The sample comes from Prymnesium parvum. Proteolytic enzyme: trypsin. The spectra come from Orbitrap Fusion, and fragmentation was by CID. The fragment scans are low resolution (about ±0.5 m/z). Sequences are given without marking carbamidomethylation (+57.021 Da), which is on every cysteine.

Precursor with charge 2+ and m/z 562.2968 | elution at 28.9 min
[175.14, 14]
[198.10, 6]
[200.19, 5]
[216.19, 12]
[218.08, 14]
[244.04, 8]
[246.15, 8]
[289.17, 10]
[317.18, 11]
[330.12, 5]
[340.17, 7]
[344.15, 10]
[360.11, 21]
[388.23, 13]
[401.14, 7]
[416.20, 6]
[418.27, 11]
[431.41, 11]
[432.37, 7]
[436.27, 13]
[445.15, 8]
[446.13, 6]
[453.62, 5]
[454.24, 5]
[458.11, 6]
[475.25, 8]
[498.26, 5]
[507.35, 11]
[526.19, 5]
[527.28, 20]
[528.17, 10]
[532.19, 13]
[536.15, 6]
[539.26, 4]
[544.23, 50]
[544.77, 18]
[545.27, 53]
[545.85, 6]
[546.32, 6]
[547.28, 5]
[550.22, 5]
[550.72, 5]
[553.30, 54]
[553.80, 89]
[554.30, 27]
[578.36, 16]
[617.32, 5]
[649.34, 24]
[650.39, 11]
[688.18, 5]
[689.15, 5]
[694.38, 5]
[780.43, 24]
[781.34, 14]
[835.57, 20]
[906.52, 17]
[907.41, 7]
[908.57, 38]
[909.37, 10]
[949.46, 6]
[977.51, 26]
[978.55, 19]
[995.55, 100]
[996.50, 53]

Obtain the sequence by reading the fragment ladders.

Neutral mass 1122.579 Da (precursor m/z 562.2968, 2+).

Beginning at water plus a proton (19.018), read the y ions from the C-terminus:
y2 218.08: +199.06 = a gap that fits A + K/Q (order open)
y3 289.17: +71.09 = A
y4 436.27: +147.10 = F
y5 507.35: +71.08 = A
y6 578.36: +71.01 = A
y7 649.34: +70.98 = A
y8 780.43: +131.09 = M
y9 908.57: +128.14 = K/Q
y10 995.55: +86.98 = S
Remainder from the last y ion to MH+: 128.04 = K/Q

b series (read from the N-terminus; start 1.007, a proton):
b2 216.19: +215.18 = a gap that fits K/Q + S, or N + T (order open)
b3 344.15: +127.96 = K/Q
b4 475.25: +131.10 = M
b5 546.32: +71.07 = A
b6 617.32: +71.00 = A
b8 835.57: +218.25 = a gap that fits A + F, or A + M(+15.99), or M + S (order open)
b9 906.52: +70.95 = A
b10 977.51: +70.99 = A
From the last b ion to the whole peptide (MH+, less water): 128.07 = K/Q

Peptide match KSQMAAAFAAK; calc. mass 1122.586 Da. The masses do not tell K from Q, so that choice is not read from the ladders.

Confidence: 0.99
Assignments: 198.10 = b(2)-H2O, 200.19 = y(2)-H2O, 216.19 = b(2), 218.08 = y(2), 289.17 = y(3), 344.15 = b(3), 418.27 = y(4)-H2O or b(8)(2+), 436.27 = y(4), 458.11 = b(4)-NH3, 475.25 = b(4), 498.26 = y(10)(2+), 507.35 = y(5), 546.32 = b(5), 553.30 = precursor-H2O(2+), 578.36 = y(6), 617.32 = b(6), 649.34 = y(7), 650.39 = y(7) isotope, 780.43 = y(8), 781.34 = y(8) isotope, 835.57 = b(8), 906.52 = b(9), 907.41 = b(9) isotope, 908.57 = y(9), 909.37 = y(9) isotope, 977.51 = b(10), 978.55 = b(10) isotope, 995.55 = y(10), 996.50 = y(10) isotope